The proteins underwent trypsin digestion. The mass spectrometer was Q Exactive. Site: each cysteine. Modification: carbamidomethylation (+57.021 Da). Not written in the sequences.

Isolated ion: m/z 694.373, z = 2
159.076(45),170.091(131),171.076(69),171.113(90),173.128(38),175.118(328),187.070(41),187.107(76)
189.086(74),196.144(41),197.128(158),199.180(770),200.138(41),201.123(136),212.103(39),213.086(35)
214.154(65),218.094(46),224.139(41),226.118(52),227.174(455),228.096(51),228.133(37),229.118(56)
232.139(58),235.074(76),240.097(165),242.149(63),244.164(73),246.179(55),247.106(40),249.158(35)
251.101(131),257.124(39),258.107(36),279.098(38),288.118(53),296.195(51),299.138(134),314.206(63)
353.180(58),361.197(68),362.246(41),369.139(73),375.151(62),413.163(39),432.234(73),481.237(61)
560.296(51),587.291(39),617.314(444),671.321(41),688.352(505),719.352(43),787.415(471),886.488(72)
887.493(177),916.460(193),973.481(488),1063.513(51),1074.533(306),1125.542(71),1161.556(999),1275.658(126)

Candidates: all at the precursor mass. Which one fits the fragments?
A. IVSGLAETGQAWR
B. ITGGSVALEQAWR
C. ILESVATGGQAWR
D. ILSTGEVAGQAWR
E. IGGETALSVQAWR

D
Count the b and y ions that match: 5 for A, 4 for B, 7 for C, 13 for D and 6 for E.

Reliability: very high, 99%
Labelled peaks: [(159.076, "internal TG"), (171.076, "internal ST-H2O"), (171.113, "internal VA"), (173.128, "internal LS-CO"), (175.118, "y1"), (187.070, "internal GE"), (189.086, "internal ST"), (199.180, "a2"), (201.123, "internal LS"), (227.174, "b2"), (228.133, "internal VAG"), (229.118, "internal EV"), (257.124, "internal AGQ"), (288.118, "internal TGE"), (296.195, "b3-H2O"), (314.206, "b3"), (361.197, "y2"), (375.151, "internal STGE"), (432.234, "y3"), (560.296, "y4"), (617.314, "y5"), (671.321, "y6-NH3"), (688.352, "y6"), (787.415, "y7"), (916.460, "y8"), (973.481, "y9"), (1074.533, "y10"), (1161.556, "y11")]